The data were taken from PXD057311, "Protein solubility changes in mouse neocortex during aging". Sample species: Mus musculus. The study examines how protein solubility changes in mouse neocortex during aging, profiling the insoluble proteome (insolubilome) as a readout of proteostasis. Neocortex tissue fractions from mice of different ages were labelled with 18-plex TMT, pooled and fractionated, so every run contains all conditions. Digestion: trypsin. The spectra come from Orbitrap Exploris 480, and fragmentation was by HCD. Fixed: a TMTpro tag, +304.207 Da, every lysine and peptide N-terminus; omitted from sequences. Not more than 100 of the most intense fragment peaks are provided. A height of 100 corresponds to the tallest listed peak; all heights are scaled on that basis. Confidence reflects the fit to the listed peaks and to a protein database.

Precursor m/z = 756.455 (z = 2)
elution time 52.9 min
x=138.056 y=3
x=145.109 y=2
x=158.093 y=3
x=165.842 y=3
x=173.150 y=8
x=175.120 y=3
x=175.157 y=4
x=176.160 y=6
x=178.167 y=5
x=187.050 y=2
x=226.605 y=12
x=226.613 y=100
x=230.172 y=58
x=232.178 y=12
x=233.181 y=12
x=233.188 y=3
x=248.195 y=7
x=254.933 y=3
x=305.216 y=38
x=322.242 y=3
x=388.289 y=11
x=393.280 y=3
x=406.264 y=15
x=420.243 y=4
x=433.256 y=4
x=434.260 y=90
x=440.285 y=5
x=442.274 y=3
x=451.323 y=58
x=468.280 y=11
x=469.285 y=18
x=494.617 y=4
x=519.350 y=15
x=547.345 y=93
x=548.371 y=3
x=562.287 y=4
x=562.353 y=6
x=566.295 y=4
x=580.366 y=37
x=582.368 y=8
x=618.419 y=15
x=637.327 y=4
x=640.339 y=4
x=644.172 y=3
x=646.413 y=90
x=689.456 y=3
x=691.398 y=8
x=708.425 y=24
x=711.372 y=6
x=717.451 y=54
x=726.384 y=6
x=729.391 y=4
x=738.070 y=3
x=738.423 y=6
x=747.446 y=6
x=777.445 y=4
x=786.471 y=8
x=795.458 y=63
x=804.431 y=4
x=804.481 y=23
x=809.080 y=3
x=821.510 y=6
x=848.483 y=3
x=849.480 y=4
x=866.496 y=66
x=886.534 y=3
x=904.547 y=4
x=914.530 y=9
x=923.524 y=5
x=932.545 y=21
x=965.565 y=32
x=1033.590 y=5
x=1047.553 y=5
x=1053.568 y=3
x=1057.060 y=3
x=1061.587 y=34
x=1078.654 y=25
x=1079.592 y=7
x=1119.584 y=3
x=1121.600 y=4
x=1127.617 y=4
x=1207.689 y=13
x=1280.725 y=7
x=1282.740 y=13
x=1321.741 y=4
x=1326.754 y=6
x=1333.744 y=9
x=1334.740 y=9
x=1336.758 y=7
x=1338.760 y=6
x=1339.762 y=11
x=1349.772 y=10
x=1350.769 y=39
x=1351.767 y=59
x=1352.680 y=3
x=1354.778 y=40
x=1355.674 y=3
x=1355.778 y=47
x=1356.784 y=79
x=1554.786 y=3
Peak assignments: cleaved tag 305.216, a1+ 406.264, b1+ 434.260, y1+ 451.323, a2+ 519.350, b2+ 547.345, y2-H2O+ 562.353, y2+ 580.366, a3+ 618.419, b3+ 646.413, a4+ 689.456, y3-NH3+ 691.398, y3+ 708.425, b4+ 717.451, prec-H2O++ 747.446, y4-H2O+ 777.445, b5-H2O+ 786.471, y4+ 795.458, b5+ 804.481, y5-H2O+ 848.483, y5+ 866.496, a6+ 904.547, b6-H2O+ 914.530, b6+ 932.545, y6+ 965.565, a7+ 1033.590, b7+ 1061.587, y7+ 1078.654
Peptide matches:
* ELVASQEK (0.99)
Formula: C54[13C]14H116N12[15N]4O21
Calculated monoisotopic mass: 1510.8852 Da
Matched intensity: 52%
Backbone bonds with an ion: 7 of 7
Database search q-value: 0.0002
Source protein: Neuron navigator 3 (Nav3, Q80TN7)
Protein's organism: Mus musculus
Precursor neutral mass: 1510.895 Da